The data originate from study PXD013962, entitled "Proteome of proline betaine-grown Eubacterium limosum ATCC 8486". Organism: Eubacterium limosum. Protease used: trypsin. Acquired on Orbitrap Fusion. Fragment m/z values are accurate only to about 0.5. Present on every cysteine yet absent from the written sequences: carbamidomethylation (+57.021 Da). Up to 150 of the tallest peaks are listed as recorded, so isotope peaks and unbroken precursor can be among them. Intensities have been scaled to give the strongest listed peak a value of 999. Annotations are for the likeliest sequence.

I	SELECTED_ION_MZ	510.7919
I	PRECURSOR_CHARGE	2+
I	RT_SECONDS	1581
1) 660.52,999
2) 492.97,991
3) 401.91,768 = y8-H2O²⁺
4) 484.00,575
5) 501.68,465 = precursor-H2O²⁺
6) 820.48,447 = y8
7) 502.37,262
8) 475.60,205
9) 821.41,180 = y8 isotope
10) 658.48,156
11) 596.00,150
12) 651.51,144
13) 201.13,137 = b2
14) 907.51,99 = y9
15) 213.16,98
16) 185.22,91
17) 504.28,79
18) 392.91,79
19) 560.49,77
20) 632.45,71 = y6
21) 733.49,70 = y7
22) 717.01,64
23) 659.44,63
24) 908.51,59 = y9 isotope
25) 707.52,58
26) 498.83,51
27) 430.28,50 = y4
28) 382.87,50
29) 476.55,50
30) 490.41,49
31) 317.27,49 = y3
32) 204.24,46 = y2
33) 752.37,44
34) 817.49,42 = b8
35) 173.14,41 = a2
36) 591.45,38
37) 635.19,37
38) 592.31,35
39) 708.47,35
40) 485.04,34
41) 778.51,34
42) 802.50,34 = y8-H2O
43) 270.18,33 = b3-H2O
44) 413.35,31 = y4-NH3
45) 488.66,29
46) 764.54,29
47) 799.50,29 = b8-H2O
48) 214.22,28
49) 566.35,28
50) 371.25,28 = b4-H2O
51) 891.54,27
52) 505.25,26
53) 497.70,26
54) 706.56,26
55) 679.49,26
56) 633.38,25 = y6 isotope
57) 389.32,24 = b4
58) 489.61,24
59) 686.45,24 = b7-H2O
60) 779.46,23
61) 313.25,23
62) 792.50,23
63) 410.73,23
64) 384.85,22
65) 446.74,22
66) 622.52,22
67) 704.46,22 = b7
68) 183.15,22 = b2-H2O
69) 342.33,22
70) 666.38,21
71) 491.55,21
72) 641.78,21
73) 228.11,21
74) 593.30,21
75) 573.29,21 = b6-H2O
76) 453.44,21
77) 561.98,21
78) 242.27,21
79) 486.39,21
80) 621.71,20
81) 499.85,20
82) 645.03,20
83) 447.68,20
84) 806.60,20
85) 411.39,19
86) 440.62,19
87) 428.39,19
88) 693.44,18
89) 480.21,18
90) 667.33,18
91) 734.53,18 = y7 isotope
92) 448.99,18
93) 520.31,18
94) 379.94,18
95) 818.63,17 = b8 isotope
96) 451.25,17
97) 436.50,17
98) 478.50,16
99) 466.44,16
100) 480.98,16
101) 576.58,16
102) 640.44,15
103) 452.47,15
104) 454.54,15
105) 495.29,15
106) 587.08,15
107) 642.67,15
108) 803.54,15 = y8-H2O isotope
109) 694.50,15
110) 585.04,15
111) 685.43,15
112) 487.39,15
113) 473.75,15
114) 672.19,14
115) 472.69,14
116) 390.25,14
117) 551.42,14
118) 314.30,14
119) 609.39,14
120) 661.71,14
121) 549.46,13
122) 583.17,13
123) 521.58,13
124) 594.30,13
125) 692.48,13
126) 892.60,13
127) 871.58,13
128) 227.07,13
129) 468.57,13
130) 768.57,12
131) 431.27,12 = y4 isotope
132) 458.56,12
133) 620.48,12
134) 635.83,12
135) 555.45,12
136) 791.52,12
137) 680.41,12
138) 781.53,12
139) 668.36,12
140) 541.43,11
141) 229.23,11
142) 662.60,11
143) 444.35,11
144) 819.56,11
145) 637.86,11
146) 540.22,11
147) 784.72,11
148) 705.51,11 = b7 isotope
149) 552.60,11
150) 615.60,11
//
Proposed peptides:
1. ISSTMALLGK | firm
Chemical formula: C44H81N11O14S; Monoisotopic mass: 1019.5685 Da; Bond coverage: 7 of 9; Species: Eubacterium limosum; Order not shown by the fragments: M5-A6, G9-K10